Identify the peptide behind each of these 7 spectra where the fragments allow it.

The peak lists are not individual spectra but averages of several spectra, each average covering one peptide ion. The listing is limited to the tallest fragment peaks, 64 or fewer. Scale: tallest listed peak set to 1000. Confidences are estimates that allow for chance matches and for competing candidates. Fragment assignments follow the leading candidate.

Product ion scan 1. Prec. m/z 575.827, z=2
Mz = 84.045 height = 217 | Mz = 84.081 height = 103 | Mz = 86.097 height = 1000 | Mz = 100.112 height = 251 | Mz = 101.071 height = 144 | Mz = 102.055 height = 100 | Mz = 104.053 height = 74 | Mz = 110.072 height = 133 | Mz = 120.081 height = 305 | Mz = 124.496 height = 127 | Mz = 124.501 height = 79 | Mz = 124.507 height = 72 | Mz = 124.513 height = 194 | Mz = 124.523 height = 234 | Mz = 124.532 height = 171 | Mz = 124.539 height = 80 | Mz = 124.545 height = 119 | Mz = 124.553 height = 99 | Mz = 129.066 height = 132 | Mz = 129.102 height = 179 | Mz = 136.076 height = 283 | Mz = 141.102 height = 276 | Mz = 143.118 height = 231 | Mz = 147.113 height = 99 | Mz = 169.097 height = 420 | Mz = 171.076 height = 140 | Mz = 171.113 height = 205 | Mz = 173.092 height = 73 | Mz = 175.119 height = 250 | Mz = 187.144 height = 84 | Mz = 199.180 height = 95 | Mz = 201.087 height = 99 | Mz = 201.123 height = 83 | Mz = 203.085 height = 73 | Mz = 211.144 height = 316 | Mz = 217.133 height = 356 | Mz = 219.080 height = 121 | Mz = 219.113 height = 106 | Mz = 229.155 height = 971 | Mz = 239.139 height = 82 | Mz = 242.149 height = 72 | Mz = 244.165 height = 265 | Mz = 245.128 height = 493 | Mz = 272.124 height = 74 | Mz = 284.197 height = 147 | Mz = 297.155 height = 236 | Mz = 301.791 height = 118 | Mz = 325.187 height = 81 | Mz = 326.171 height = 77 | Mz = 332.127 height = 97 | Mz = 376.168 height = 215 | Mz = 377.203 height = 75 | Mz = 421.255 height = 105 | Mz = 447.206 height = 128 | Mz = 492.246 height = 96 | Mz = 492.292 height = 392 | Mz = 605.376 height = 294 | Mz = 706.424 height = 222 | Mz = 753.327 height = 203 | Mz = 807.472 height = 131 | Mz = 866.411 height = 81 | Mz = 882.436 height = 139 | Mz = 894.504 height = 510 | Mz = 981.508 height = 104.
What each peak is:
175.119 y1+
421.255 y3+
492.292 y4+
605.376 y5+
706.424 y6+
807.472 y7+
894.504 y8+
239.139 b2-H2O+
326.171 b3-H2O+
102.055 a1+
229.155 a2+
84.045 imm E-H2O
86.097 imm L/I
120.081 imm F
Call: EI(+14.02)STTIAFVR (prob. 0.99)
Formula: C52H87N13O16; Calculated monoisotopic mass: 1149.6394 Da

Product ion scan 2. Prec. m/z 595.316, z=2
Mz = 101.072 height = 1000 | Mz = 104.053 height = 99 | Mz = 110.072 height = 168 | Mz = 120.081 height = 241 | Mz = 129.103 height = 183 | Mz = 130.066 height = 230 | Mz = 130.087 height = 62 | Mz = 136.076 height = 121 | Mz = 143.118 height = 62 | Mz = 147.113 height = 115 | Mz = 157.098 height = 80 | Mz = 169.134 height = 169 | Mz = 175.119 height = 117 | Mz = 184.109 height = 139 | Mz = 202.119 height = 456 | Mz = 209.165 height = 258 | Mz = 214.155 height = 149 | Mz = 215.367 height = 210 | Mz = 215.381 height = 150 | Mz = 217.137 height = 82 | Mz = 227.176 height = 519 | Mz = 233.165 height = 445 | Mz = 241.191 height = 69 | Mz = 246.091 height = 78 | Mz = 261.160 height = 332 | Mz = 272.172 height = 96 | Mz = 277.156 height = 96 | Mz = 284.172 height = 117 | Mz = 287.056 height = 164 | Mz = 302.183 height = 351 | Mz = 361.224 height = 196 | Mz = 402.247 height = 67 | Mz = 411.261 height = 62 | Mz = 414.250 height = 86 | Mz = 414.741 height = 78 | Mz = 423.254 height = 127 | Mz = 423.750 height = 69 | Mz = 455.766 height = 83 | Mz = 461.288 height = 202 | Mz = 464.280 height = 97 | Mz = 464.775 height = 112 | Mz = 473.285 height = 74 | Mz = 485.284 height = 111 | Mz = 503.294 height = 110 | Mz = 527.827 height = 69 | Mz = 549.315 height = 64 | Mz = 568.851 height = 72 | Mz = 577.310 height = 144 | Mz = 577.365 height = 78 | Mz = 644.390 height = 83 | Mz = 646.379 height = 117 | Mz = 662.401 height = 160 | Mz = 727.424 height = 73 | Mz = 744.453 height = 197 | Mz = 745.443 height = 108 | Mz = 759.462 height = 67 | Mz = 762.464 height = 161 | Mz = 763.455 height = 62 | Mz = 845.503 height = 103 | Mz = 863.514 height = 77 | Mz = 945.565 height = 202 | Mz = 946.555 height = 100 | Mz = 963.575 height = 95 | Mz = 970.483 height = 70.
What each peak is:
147.113 y1+
646.379 y6+
759.462 y7+
246.091 b2+
129.103 y1-H2O+
130.087 y1-NH3+
104.053 imm M
Call: MNNALGLVETK (prob. 0.90)
Formula: C50H88N14O17S; Calculated monoisotopic mass: 1188.6173 Da

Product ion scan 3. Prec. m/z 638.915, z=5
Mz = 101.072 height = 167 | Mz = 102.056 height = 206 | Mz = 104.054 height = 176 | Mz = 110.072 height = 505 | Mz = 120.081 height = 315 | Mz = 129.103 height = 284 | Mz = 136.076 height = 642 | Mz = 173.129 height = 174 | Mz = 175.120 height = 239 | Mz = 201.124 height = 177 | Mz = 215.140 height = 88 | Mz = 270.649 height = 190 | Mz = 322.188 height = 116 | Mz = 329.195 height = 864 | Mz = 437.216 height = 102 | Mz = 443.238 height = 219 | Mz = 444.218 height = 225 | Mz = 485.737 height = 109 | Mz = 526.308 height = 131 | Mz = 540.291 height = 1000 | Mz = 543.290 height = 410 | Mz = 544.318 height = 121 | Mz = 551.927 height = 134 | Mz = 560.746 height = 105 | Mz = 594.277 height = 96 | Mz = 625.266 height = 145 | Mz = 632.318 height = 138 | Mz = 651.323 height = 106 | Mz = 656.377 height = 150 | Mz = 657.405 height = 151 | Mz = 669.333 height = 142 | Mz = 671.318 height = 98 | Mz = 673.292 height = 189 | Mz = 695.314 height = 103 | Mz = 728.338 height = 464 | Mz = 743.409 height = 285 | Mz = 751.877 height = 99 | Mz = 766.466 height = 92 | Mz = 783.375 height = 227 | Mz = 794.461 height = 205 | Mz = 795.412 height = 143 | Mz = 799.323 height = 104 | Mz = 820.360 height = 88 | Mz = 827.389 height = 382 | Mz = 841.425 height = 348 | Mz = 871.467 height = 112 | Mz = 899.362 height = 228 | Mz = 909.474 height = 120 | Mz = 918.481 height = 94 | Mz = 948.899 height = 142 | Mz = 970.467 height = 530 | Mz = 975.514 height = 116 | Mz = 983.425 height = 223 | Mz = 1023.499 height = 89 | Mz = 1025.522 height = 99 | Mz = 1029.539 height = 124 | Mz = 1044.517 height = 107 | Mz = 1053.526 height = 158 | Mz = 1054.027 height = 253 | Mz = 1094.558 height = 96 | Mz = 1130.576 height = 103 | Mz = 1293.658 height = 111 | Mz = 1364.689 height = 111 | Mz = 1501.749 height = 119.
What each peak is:
175.120 y1+
329.195 y3+
444.218 y4+
543.290 y5+
656.377 y6+
743.409 y7+
871.467 y8+
1029.539 y10+
1130.576 y11+
1293.658 y12+
1364.689 y13+
1501.749 y14+
322.188 b3+
437.216 b4+
671.318 b6+
728.338 b7+
841.425 b8+
970.467 b9+
485.737 b9++
173.129 internal-SL-CO
201.124 internal-SL
215.140 internal-TI
101.072 imm Q
102.056 imm E
104.054 imm M
110.072 imm H
120.081 imm F
136.076 imm Y
Call: ALHDSFGIEVGTM(+15.99)TTIHAYTGTQSLVDGPR (prob. 0.98)
Formula: C138H216N38O47S; Calculated monoisotopic mass: 3189.5401 Da

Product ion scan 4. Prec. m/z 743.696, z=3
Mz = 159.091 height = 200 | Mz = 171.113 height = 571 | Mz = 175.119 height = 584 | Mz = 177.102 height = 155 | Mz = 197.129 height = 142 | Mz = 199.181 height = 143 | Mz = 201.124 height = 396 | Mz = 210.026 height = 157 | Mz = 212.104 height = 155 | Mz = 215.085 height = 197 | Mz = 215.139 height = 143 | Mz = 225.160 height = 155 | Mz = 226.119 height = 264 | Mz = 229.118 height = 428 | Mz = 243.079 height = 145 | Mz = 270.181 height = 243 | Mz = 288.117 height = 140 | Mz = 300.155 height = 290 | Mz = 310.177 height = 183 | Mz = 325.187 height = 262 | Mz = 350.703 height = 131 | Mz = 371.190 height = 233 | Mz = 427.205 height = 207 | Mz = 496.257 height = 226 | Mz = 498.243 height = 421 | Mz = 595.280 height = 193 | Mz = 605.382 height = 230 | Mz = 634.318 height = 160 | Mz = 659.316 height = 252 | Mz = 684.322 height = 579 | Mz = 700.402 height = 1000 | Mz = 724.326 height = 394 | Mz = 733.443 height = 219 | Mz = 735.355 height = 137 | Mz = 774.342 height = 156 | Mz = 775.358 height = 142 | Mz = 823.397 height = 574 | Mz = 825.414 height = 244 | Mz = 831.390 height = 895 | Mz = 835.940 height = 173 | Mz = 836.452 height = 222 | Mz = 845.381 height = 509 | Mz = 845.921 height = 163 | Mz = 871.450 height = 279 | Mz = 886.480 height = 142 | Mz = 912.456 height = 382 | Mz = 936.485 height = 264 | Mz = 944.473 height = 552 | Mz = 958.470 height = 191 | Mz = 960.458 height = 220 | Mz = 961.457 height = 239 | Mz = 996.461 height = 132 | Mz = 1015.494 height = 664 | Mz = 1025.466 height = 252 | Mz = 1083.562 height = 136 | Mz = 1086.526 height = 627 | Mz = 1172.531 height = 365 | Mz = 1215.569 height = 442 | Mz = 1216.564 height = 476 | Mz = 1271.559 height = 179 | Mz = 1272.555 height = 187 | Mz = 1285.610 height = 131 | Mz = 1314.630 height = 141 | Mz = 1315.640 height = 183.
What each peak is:
175.119 y1+
427.205 y3+
498.243 y4+
684.322 y5+
831.390 y6+
944.473 y7+
1172.531 b12+
1285.610 b13+
961.457 b18-H2O++
325.187 internal-PQV
159.091 imm W
Call: F(+15.99)PQVAATGDGPDIIFWAHDR (prob. 0.90)
Formula: C102H145N27O30; Calculated monoisotopic mass: 2228.0651 Da

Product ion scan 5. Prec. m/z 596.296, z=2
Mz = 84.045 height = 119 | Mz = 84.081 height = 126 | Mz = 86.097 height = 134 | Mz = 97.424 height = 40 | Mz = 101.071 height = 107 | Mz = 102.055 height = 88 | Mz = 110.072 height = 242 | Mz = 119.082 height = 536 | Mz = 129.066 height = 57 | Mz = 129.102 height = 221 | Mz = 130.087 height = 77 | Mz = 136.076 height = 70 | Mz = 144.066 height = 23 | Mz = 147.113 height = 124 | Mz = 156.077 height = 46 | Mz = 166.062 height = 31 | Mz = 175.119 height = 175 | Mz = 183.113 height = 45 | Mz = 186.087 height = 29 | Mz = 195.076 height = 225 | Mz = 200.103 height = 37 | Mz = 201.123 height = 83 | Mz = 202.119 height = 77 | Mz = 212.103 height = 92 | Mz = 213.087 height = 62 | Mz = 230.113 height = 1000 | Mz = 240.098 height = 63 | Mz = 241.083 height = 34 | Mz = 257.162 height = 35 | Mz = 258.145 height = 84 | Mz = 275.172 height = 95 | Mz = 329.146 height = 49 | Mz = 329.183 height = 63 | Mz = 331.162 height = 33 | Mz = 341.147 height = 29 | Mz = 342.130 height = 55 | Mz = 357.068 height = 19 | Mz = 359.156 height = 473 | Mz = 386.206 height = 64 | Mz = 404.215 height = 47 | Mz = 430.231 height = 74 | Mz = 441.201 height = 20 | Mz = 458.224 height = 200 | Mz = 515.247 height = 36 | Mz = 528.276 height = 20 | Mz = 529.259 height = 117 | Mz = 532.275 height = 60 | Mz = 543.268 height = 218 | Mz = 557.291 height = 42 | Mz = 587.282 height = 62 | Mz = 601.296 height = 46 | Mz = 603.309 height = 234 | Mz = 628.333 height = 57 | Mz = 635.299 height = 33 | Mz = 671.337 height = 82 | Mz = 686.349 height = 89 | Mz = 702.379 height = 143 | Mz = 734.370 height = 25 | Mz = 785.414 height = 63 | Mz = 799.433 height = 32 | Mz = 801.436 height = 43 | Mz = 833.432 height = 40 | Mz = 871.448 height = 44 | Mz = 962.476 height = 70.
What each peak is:
147.113 y1+
275.172 y2+
404.215 y3+
532.275 y4+
603.309 y5+
734.370 y6+
833.432 y7+
962.476 y8+
230.113 b2+
359.156 b3+
458.224 b4+
129.102 y1-H2O+
130.087 y1-NH3+
257.162 y2-H2O+
258.145 y2-NH3+
386.206 y3-H2O+
515.247 y4-NH3+
212.103 b2-H2O+
213.087 b2-NH3+
341.147 b3-H2O+
342.130 b3-NH3+
441.201 b4-NH3+
202.119 a2+
331.162 a3+
430.231 a4+
200.103 internal-AQ
329.146 internal-AQE
84.045 imm E-H2O
84.081 imm K-NH3
101.071 imm Q
102.055 imm E
Call: TQEVV(+31.99)AQEQK (prob. 0.99)
Formula: C48H82N14O21; Calculated monoisotopic mass: 1190.5779 Da

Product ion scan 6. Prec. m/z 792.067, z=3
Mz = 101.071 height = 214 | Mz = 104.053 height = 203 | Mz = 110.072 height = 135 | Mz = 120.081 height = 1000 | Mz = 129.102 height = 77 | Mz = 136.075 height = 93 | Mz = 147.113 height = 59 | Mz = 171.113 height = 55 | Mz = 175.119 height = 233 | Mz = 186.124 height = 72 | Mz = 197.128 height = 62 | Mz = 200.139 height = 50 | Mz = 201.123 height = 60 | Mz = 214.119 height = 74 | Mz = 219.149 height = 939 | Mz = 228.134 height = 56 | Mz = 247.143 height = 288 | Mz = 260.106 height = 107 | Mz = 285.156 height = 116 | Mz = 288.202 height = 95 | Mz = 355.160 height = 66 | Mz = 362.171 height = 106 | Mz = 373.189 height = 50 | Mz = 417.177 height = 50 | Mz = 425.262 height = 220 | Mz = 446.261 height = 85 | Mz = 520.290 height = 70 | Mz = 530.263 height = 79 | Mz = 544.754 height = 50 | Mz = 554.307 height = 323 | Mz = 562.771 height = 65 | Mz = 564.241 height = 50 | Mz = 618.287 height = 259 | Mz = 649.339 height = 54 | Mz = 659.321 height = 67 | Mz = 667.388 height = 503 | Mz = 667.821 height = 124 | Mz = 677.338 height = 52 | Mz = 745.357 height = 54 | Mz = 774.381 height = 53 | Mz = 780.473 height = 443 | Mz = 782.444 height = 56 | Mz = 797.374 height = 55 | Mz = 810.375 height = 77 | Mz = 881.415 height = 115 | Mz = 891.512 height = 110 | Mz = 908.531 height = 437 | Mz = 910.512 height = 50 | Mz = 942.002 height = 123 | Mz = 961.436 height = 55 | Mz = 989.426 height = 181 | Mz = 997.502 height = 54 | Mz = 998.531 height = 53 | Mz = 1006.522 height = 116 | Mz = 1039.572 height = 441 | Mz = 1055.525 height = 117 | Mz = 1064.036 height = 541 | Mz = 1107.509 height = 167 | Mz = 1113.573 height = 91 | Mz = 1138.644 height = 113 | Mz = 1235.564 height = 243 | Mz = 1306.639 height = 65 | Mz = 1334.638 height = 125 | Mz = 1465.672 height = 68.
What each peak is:
175.119 y1+
288.202 y2+
425.262 y3+
554.307 y4+
667.388 y5+
780.473 y6+
908.531 y7+
1039.572 y8+
520.290 y8++
1138.644 y9+
247.143 b2+
362.171 b3+
810.375 b6+
881.415 b7+
1107.509 b9+
891.512 y7-NH3+
1055.525 y17-H2O++
961.436 b8-NH3+
219.149 a2+
260.106 internal-MQ
373.189 internal-MQL
564.241 internal-DEYR
101.071 imm Q
104.053 imm M
110.072 imm H
120.081 imm F
136.075 imm Y
Call: FVDEYRAPEQ(+0.98)VMQLIEHLR (prob. 0.75); or FVDEYRAPEQVMQ(+0.98)LIEHLR (prob. 0.20)
Too few site-determining ions to place the modification firmly.

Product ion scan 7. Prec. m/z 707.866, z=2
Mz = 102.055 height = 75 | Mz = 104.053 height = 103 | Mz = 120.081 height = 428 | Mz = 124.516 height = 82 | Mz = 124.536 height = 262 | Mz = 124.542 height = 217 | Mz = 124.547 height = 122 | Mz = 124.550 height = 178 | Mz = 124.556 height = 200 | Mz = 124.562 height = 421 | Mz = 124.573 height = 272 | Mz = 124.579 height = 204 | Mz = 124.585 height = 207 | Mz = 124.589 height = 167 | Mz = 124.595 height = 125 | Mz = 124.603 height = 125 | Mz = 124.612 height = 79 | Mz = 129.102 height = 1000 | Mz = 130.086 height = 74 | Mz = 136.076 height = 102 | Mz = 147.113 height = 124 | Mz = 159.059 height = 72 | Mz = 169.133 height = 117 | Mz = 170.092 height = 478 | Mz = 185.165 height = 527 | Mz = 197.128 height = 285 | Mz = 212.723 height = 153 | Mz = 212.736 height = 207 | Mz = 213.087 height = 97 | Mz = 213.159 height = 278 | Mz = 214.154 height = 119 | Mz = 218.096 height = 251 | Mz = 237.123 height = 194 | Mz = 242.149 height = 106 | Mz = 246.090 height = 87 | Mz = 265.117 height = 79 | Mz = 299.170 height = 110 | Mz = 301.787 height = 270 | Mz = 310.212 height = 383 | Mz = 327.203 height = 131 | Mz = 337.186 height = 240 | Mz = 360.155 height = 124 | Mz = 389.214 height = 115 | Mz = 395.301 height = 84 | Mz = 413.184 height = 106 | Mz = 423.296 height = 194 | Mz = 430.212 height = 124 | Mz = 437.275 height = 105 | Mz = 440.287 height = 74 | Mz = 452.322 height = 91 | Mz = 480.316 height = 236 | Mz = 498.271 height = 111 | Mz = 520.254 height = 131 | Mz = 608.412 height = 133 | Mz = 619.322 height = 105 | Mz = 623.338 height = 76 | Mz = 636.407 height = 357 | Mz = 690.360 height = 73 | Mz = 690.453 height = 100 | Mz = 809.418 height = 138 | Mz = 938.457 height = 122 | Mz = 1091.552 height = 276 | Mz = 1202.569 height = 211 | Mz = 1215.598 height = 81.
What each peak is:
147.113 y1+
623.338 y5+
809.418 y6+
938.457 y7+
1202.569 y9+
213.159 b2+
129.102 y1-H2O+
130.086 y1-NH3+
185.165 a2+
102.055 imm E
136.076 imm Y
Call: IVTYEWGE(+14.02)YLK (prob. 0.90)
Formula: C69H99N13O19; Calculated monoisotopic mass: 1413.7180 Da

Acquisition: Biological source: Escherichia coli. Fragmentation used: HCD.